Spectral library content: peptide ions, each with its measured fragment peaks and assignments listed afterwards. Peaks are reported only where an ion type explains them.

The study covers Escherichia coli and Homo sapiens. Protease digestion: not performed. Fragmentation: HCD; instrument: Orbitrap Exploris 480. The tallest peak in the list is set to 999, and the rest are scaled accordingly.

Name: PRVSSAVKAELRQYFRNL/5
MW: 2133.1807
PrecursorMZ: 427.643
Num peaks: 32
112.087 50 imm(R-NH3)
120.081 423 imm(F)
132.102 92 y1
136.076 188 imm(Y)
211.629 65 b4-H2O++
220.635 121 b4++
254.161 438 b2
353.232 94 b3
402.249 123 y3
422.250 56 b4-H2O
424.044 86 prec-H2O^5
424.242 102 prec-NH3^5
424.440 92 prec-NH3^5 isotope
440.264 118 b4
479.938 130 y11+++
498.772 112 y7++
509.282 57 b5-H2O
512.958 97 y12+++
513.296 113 b10++
527.296 153 b5
536.637 136 y13+++
549.314 106 y4
555.313 303 y8++
565.650 307 y14+++
570.336 86 a6
594.658 126 y15+++
598.330 482 b6
619.836 417 y9++
655.355 999 y10++
697.400 205 b7
712.386 70 y5
719.402 588 y11++
Probability correct: 0.99

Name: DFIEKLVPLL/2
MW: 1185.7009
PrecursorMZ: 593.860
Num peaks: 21
120.081 757 imm(F)
132.102 326 y1
235.108 999 a2
245.187 191 y2
263.103 402 b2
341.257 72 KLV internal
342.238 590 y3
371.228 133 IEK internal
376.185 222 b3
441.310 82 y4
470.298 198 EKLV internal
471.769 69 b8++
505.231 156 b4
633.330 103 b5
728.400 260 b6-H2O
746.410 595 b6
811.530 163 y7
817.479 85 a7
845.478 715 b7
924.621 70 y8
1055.620 79 b9
Probability correct: 0.99

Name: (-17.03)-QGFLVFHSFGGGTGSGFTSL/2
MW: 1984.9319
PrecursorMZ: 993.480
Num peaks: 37
110.071 339 imm(H)
120.081 999 imm(F)
161.093 119 TS-CO internal
171.077 118 TS-H2O internal
177.102 94 GF-CO internal
189.087 310 TS internal
201.125 145 y2-H2O
205.098 64 GF internal
216.097 61 GGT internal
219.134 350 y2
249.124 72 FT internal
288.134 65 a3
306.146 70 GFT internal
320.184 169 y3
401.221 221 a4
429.214 345 b4
500.292 107 a5
528.284 253 b5
675.345 74 b6
722.835 61 b15-H2O++
751.348 70 y8-H2O
812.411 290 b7
871.450 78 a8
881.439 112 b8-H2O
899.443 261 b8
1028.505 189 b9-H2O
1103.525 213 b10
1160.556 175 b11
1217.572 232 b12
1300.619 192 b13-H2O
1318.632 135 b13
1357.656 77 b14-H2O
1375.642 151 b14
1458.687 76 y15
1462.688 127 b15
1519.709 378 b16
1666.760 208 b17
Probability correct: 0.90

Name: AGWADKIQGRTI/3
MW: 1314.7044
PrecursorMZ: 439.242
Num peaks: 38
129.066 146 b2
132.101 17 y1
159.077 30 AD-CO internal
159.092 999 imm(W)
187.070 12 AD internal
230.129 43 WA-CO internal
233.149 24 y2
242.151 13 IQ internal
244.131 82 DK internal
258.124 24 WA internal
315.147 46 b3
315.166 42 ADK internal
357.214 32 DKI internal
373.150 15 WAD internal
386.180 14 b4
389.252 12 y3
399.748 22 y7-NH3++
408.258 207 y7++
428.250 128 ADKI internal
430.171 20 GWAD internal
446.272 310 y4
455.269 16 IQGR internal
456.768 20 y8-H2O++
465.773 184 y8++
492.283 48 y9-H2O++
501.291 646 y9++
556.316 42 y5-H2O
557.305 108 y5-NH3
574.331 757 y5
585.319 15 y10-H2O++
594.329 151 y10++
613.835 29 y11-H2O++
614.333 37 y11-NH3++
622.842 232 y11++
687.415 605 y6
815.508 103 y7
930.537 152 y8
1001.575 135 y9
Probability correct: 0.99

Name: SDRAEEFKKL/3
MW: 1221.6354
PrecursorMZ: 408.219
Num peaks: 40
120.081 706 imm(F)
132.102 213 y1
175.071 110 a2
180.087 92 b3++
203.066 106 b2
242.184 51 y2-H2O
243.170 132 y2-NH3
257.196 144 KK internal
260.197 653 y2
268.184 422 y4++
271.119 58 b5-H2O++
276.171 238 FK internal
280.126 167 b5++
323.701 238 y5-H2O++
340.864 74 y8+++
357.187 77 RAE internal
359.167 358 b3
371.266 54 y3-NH3
388.292 290 y3
402.213 406 prec-H2O+++
404.267 65 FKK internal
430.204 376 b4
472.216 98 DRAE internal
486.230 55 RAEE internal
501.790 64 y8-H2O++
502.286 68 y8-NH3++
510.797 97 y8++
535.362 263 y4
541.236 75 b5-H2O
546.276 272 b9++
559.798 193 y9-NH3++
568.309 336 y9++
646.387 94 y5-H2O
660.293 226 a6
670.278 74 b6-H2O
671.263 57 b6-NH3
688.290 999 b6
817.345 65 b7-H2O
835.359 381 b7
963.454 427 b8
Probability correct: 0.99